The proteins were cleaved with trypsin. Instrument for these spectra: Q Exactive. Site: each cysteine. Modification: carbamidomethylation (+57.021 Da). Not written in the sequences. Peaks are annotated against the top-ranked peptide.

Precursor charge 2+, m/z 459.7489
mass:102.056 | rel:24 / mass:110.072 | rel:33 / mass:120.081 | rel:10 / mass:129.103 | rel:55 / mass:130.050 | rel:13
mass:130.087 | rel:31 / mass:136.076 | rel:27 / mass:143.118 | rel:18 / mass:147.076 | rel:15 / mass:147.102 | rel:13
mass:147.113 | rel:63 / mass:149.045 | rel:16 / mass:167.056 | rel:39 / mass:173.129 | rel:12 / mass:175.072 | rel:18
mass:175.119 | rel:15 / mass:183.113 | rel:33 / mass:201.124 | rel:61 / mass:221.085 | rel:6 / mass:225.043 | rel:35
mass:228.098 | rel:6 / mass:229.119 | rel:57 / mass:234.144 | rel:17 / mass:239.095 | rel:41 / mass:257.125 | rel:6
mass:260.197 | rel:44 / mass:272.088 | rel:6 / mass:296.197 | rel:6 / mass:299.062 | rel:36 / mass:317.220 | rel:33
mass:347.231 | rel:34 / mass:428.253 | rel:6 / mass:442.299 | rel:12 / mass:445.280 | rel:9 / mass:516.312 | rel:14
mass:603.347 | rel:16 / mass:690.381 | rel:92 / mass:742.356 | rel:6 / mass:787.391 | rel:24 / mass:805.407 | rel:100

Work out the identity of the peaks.
147.113 -> y1 +K | 260.197 -> y2 +L | 317.220 -> y3 +G | 445.280 -> y4 +Q | 516.312 -> y5 +A | 603.347 -> y6 +S | 690.381 -> y7 +S | 805.407 -> y8 +D | 229.119 -> b2 +ID | 129.103 -> y1-H2O | 130.087 -> y1-NH3 | 428.253 -> y4-NH3 | 787.391 -> y8-H2O | 201.124 -> a2 | 147.076 -> internal SS-CO | 175.072 -> internal SS | 257.125 -> internal AQG

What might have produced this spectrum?
IDSSAQGLK (0.99)

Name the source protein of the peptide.
Os01g0728700 protein (Os01g0728700, A0A0P0V7R0), residues 200 to 208 (other genes whose proteins hold it: 1).

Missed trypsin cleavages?
No missed cleavages.

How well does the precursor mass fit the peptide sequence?
Calculated m/z: 459.7482; error: +1.6 ppm.